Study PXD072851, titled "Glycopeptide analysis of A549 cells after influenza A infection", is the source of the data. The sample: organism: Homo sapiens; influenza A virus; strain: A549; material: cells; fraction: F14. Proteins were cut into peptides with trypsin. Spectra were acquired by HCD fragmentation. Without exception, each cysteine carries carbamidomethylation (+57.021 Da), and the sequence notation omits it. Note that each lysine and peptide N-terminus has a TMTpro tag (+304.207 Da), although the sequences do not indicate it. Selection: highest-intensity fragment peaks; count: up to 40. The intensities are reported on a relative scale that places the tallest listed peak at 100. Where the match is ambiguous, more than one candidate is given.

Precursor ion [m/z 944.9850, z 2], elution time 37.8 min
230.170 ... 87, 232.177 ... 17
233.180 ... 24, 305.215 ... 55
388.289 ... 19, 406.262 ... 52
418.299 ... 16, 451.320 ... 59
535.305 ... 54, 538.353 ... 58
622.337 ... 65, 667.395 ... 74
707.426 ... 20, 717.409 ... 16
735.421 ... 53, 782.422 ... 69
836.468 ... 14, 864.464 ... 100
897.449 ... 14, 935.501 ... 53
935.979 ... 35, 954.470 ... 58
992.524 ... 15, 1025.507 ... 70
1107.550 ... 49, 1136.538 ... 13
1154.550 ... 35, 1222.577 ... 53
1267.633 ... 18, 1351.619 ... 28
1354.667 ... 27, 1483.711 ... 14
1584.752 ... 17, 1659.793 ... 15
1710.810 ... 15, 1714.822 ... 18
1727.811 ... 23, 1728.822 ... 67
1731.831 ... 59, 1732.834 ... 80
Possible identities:
1. TESLEAGDDESK (99%)
Elemental formula: C66[13C]14H131N15[15N]4O32 | Calculated mass: 1887.9559 Da | Precursor error: -0.2 ppm | Matched intensity: 72% | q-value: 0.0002 | Neutral mass: 1887.955 Da | Order taken from the database: none
Fragment ions:
230.170 ... 87 [none], 232.177 ... 17 [none]
233.180 ... 24 [none], 305.215 ... 55 [tag ion]
388.289 ... 19 [none], 406.262 ... 52 [b1]
418.299 ... 16 [none], 451.320 ... 59 [y1]
535.305 ... 54 [b2], 538.353 ... 58 [y2]
622.337 ... 65 [b3], 667.395 ... 74 [y3]
707.426 ... 20 [a4], 717.409 ... 16 [b4-H2O]
735.421 ... 53 [b4], 782.422 ... 69 [y4]
836.468 ... 14 [a5], 864.464 ... 100 [b5]
897.449 ... 14 [y5], 935.501 ... 53 [b6]
935.979 ... 35 [precursor-H2O 2+], 954.470 ... 58 [y6]
992.524 ... 15 [b7], 1025.507 ... 70 [y7]
1107.550 ... 49 [b8], 1136.538 ... 13 [y8-H2O]
1154.550 ... 35 [y8], 1222.577 ... 53 [b9]
1267.633 ... 18 [y9], 1351.619 ... 28 [b10]
1354.667 ... 27 [y10], 1483.711 ... 14 [y11]
1584.752 ... 17 [none], 1659.793 ... 15 [none]
1710.810 ... 15 [none], 1714.822 ... 18 [none]
1727.811 ... 23 [none], 1728.822 ... 67 [none]
1731.831 ... 59 [none], 1732.834 ... 80 [none]